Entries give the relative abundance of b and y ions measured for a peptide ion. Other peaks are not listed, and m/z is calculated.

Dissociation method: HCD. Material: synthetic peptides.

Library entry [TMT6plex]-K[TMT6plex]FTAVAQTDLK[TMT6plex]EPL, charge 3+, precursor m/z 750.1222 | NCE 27
Mz: 229.155; int: 100; assignment: y2
Mz: 710.914; int: 75; assignment: b9++
Mz: 602.876; int: 73; assignment: b7++
Mz: 538.847; int: 66; assignment: b6++
Mz: 503.328; int: 55; assignment: b5++
Mz: 1010.606; int: 50; assignment: b12++
Mz: 715.455; int: 30; assignment: y4
Mz: 653.400; int: 27; assignment: b8++
Mz: 828.539; int: 27; assignment: y5
Mz: 1044.614; int: 27; assignment: y7
Mz: 453.794; int: 25; assignment: b4++
Mz: 767.456; int: 25; assignment: b10++
Mz: 946.085; int: 25; assignment: b11++
Mz: 943.566; int: 23; assignment: y6
Mz: 1243.710; int: 18; assignment: y9
Mz: 418.276; int: 11; assignment: b3++
Mz: 1172.672; int: 11; assignment: y8
Mz: 1076.687; int: 9; assignment: b6
Mz: 358.197; int: 7; assignment: y3
Mz: 1005.650; int: 7; assignment: b5
Mz: 294.218; int: 5; assignment: b1++
Mz: 367.752; int: 5; assignment: b2++
Mz: 587.428; int: 5; assignment: b1
Mz: 906.581; int: 5; assignment: b4
Mz: 1342.778; int: 5; assignment: y10
Mz: 132.102; int: 2; assignment: y1
Mz: 522.811; int: 2; assignment: y7++

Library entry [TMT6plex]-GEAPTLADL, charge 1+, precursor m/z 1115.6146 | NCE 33
Mz: 487.271; int: 100; assignment: b3
Mz: 416.234; int: 81; assignment: b2
Mz: 984.520; int: 61; assignment: b8
Mz: 798.456; int: 46; assignment: b6
Mz: 685.372; int: 45; assignment: b5
Mz: 869.493; int: 34; assignment: b7
Mz: 629.350; int: 15; assignment: y6
Mz: 584.324; int: 12; assignment: b4
Mz: 287.192; int: 9; assignment: b1
Mz: 247.129; int: 3; assignment: y2
Mz: 700.388; int: 3; assignment: y7
Mz: 431.250; int: 1; assignment: y4

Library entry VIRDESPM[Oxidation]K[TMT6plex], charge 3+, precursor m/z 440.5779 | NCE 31
Mz: 310.686; int: 100; assignment: y3++
Mz: 700.362; int: 54; assignment: b6
Mz: 376.276; int: 49; assignment: y1
Mz: 523.311; int: 30; assignment: y2
Mz: 554.287; int: 17; assignment: y7++
Mz: 613.330; int: 15; assignment: b5
Mz: 610.829; int: 12; assignment: y8++
Mz: 620.364; int: 10; assignment: y3
Mz: 484.288; int: 6; assignment: b4
Mz: 399.211; int: 5; assignment: b7++
Mz: 307.169; int: 4; assignment: b5++

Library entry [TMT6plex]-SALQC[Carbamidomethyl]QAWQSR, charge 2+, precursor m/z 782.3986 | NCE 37
Mz: 175.119; int: 100; assignment: y1
Mz: 988.508; int: 100; assignment: b7
Mz: 629.382; int: 85; assignment: b4
Mz: 388.239; int: 81; assignment: b2
Mz: 501.323; int: 81; assignment: b3
Mz: 317.202; int: 73; assignment: b1
Mz: 917.471; int: 63; assignment: b6
Mz: 1063.474; int: 52; assignment: y8
Mz: 1176.558; int: 51; assignment: y9
Mz: 1247.595; int: 51; assignment: y10
Mz: 935.415; int: 49; assignment: y7
Mz: 789.413; int: 35; assignment: b5
Mz: 1389.678; int: 30; assignment: b10
Mz: 1174.588; int: 26; assignment: b8
Mz: 576.289; int: 24; assignment: y4
Mz: 647.326; int: 23; assignment: y5
Mz: 262.151; int: 22; assignment: y2
Mz: 775.385; int: 21; assignment: y6
Mz: 390.210; int: 19; assignment: y3
Mz: 1302.646; int: 10; assignment: b9